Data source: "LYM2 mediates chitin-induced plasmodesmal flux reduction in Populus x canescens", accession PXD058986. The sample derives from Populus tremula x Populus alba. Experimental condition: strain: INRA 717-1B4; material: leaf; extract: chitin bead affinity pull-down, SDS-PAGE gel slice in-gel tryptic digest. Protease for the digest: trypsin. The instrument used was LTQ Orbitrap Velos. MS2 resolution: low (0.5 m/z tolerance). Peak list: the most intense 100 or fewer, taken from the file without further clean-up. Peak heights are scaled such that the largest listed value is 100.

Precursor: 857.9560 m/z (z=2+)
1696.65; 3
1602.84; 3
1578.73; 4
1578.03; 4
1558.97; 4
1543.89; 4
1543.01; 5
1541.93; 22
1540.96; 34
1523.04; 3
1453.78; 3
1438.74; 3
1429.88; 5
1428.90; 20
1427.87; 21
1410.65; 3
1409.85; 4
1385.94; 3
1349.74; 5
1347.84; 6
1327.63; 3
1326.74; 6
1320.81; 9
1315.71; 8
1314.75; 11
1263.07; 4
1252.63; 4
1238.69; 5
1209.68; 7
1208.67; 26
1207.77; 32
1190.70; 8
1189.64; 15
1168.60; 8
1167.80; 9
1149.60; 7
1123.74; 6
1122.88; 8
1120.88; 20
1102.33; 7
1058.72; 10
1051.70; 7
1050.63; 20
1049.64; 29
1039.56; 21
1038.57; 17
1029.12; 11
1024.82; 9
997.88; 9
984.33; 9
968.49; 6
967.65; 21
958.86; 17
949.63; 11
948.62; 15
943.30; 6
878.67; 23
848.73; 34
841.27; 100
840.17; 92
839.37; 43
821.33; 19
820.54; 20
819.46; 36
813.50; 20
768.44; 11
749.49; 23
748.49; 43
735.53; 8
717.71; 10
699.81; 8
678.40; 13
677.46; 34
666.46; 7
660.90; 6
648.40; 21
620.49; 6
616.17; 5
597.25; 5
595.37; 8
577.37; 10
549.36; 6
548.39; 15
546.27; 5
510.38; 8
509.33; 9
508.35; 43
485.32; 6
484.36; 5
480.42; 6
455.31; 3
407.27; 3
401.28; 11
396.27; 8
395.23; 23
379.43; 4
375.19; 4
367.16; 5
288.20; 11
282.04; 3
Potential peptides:
* (pyro)-QAVLLSATEAAEM(ox)IIR - 0.50
* (pyro)-QAVLLSATEAAEM(ox)ILR - 0.50
Neutral mass: 1713.897 Da
Peaks accounted for under the best match: y2 at 288.20, y3 at 401.28, y4 at 548.39, y5 at 677.46, y6 at 748.49, y7 at 819.46, y8 at 948.62, y9 at 1049.64, y10 at 1120.88, y11 at 1207.77, y12 at 1320.81, y12^2+ at 660.90, y13^2+ at 717.71, b4 at 395.23, b5 at 508.35, b6 at 595.37, b7 at 666.46, b10 at 967.65, b11 at 1038.57, b12 at 1167.80, b13 at 1314.75, b14 at 1427.87, b15 at 1540.96, y11-18 at 1189.64, b6-18 at 577.37, b7-18 at 648.40, b9-18 at 878.67, b12-18 at 1149.60, b14-18 at 1409.85, b15-18 at 1523.04, a5 at 480.42, parent-18^2+ at 848.73, b4 isotope at 396.27, b5 isotope at 509.33, y4 isotope at 549.36, y5 isotope at 678.40, y7 isotope at 820.54, b10 isotope at 968.49, y9 isotope at 1050.63, b12 isotope at 1168.60, y11 isotope at 1208.67, b13 isotope at 1315.71, b14 isotope at 1428.90, b15 isotope at 1541.93